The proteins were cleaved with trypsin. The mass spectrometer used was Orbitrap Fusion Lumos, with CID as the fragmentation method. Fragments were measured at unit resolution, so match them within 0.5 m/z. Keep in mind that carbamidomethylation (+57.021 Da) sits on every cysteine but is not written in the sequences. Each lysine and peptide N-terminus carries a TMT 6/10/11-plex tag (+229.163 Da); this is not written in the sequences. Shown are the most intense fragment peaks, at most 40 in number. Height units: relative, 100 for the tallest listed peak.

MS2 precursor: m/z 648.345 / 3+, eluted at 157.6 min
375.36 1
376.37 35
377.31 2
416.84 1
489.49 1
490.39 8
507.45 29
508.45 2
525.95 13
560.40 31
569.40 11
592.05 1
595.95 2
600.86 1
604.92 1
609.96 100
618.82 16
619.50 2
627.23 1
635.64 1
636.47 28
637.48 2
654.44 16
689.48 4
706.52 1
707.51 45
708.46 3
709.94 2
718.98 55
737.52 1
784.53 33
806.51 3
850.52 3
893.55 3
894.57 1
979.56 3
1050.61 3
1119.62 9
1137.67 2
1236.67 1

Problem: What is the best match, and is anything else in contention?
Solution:
#1 ASDFSLEASVAEMK (firm)

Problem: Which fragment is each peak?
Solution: 376.37 is y1+ +K, 507.45 is y2+ +M, 636.47 is y3+ +E, 707.51 is y4+ +A, 806.51 is y5+ +V, 893.55 is y6+ +S, 850.52 is b6+, 979.56 is b7+ +E, 1050.61 is b8+ +A, 525.95 is b8++, 1137.67 is b9+ +S, 569.40 is b9++, 1236.67 is b10+ +V, 618.82 is b10++, 654.44 is b11++ +A, 718.98 is b12++ +E, 784.53 is b13++ +M, 689.48 is y4-H2O+, 1119.62 is b9-H2O+, 560.40 is b9-H2O++, 609.96 is b10-H2O++, 709.94 is b12-H2O++, 490.39 is b7++ or y2-NH3+, 377.31 is y1+ isotope, 508.45 is y2+ isotope, 637.48 is y3+ isotope, 708.46 is y4+ isotope, 894.57 is y6+ isotope